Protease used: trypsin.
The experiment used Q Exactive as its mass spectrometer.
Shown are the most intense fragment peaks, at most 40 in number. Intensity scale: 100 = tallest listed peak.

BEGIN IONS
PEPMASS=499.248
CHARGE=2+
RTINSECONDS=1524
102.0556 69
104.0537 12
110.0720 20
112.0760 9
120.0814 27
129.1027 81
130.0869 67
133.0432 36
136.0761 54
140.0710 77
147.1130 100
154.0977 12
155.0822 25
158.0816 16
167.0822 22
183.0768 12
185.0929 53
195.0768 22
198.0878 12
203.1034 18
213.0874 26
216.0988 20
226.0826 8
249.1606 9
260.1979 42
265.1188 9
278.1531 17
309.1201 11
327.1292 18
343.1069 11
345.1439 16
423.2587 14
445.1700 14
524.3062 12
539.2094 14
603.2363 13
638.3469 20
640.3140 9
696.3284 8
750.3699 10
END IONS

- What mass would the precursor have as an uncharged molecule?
  From (m/z − 1.00728) × 2 we get 996.481 Da.

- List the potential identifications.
  #1 ETENTYLK - confident

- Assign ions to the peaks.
  * 147.1130 = y1
* 260.1979 = y2
* 423.2587 = y3
* 524.3062 = y4
* 638.3469 = y5
* 129.1027 = y1-H2O
* 130.0869 = y1-NH3
* 750.3699 = y6-NH3
* 213.0874 = b2-H2O
* 102.0556 = a1
* 203.1034 = a2
* 198.0878 = internal NT-H2O
* 216.0988 = internal NT
* 265.1188 = internal TY
* 136.0761 = imm(Y)